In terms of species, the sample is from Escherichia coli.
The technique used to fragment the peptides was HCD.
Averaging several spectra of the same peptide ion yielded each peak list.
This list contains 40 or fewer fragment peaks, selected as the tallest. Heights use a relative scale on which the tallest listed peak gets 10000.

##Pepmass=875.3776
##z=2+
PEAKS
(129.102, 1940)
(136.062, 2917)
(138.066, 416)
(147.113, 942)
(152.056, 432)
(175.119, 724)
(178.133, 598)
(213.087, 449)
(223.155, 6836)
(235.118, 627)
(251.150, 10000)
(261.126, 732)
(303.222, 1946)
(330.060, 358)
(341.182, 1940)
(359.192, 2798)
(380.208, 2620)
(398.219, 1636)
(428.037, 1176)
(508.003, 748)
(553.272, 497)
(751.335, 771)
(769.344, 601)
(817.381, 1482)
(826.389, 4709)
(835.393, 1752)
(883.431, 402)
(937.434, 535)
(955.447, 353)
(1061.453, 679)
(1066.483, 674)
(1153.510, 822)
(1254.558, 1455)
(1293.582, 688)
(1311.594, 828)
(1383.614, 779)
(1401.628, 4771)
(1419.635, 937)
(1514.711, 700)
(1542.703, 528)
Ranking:
1. HLFTSES(ph)VSEGHPDK	tentative
2. HLFTS(ph)ESVSEGHPDK	doubtful
3. HLFTSESVS(ph)EGHPDK	doubtful
Same sequence; the site is what is uncertain.
Ion assignments (first sequence):
147.113	y(1)
359.192	y(3)
553.272	y(5)
769.344	y(7)
251.150	b(2)
398.219	b(3)
129.102	y(1)-H2O
341.182	y(3)-H2O
751.335	y(7)-H2O
937.434	y(9)-H3PO4
1066.483	y(10)-H3PO4
1153.510	y(11)-H3PO4
1254.558	y(12)-H3PO4
1401.628	y(13)-H3PO4
1514.711	y(14)-H3PO4
380.208	b(3)-H2O
883.431	b(8)-H3PO4
1293.582	b(12)-H3PO4
223.155	a(2)
826.389	precursor-H3PO4(2+)
213.087	int PD
235.118	int HP